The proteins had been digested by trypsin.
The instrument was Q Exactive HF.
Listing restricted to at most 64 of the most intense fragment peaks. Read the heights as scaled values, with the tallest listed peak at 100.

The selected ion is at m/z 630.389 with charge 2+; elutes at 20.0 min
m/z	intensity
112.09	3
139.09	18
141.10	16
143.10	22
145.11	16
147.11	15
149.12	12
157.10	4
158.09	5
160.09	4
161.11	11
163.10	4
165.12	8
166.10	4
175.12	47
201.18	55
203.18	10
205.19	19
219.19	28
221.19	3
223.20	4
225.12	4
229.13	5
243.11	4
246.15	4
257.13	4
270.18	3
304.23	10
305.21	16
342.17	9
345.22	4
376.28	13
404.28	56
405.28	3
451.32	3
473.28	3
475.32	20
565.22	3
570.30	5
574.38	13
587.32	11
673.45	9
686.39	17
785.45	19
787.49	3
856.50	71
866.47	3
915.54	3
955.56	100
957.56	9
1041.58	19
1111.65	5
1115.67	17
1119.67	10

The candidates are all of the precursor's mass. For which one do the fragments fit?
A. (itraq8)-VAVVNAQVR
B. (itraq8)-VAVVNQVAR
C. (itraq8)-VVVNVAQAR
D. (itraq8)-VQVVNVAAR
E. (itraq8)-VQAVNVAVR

B

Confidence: very strong, 99%
Labelled peaks:
- y1, 175.12
- y2, 246.15
- y3, 345.22
- y4, 473.28
- y5, 587.32
- y6, 686.39
- y7, 785.45
- y8, 856.50
- b1, 404.28
- b2, 475.32
- b3, 574.38
- b4, 673.45
- b5, 787.49
- b6, 915.54
- y1-NH3, 158.09
- y2-NH3, 229.13
- y5-NH3, 570.30
- a1, 376.28
- int. AVV, 270.18
- int. VNQ, 342.17
- R-NH3 immonium, 112.09
- cleaved tag, 305.21